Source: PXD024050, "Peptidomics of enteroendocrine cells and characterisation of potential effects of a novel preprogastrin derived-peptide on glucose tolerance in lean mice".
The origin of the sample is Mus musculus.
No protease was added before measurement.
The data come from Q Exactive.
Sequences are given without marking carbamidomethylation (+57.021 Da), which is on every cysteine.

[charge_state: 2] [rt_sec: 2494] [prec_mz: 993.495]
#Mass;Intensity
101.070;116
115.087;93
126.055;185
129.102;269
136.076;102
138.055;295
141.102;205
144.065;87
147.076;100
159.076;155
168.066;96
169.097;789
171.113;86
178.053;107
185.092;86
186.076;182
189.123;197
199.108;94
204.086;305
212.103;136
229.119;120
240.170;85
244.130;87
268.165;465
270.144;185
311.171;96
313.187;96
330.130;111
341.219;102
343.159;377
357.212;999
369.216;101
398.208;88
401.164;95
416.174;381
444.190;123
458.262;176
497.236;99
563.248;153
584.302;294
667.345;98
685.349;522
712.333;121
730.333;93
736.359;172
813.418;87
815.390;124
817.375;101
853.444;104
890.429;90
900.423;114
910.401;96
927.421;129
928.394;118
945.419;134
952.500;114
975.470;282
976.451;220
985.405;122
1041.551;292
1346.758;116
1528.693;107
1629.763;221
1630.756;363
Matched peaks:
| m/z | ion |
|---|---|
| 101.07 | Q immonium |
| 159.08 | b2 |
| 171.11 | y2-H2O |
| 189.12 | y2 |
| 268.17 | int. PAV |
| 270.14 | int. TPA |
| 313.19 | int. PSK |
| 357.21 | y4 |
| 458.26 | y5 |
| 497.24 | b5-H2O |
| 584.30 | int. PSKAAE |
| 712.33 | b7-H2O |
| 730.33 | b7 |
| 736.36 | y15^2 |
| 815.39 | b16^2 |
| 817.38 | b8 |
| 890.43 | b18-H2O^2 |
| 927.42 | b9-H2O |
| 928.39 | b9-NH3 |
| 945.42 | b9 |
| 1041.55 | y11 |
| 1629.76 | b16 |
| 1630.76 | b16 iso1 |
Candidates:
- SALDQSQSQPSKAAETPAVA (0.90)
Molecular formula: C82H136N24O33; Calculated mass: 1984.9702 Da; Backbone bonds with an ion: 8 of 19; Species: Mus musculus; Neutral mass: 1984.975 Da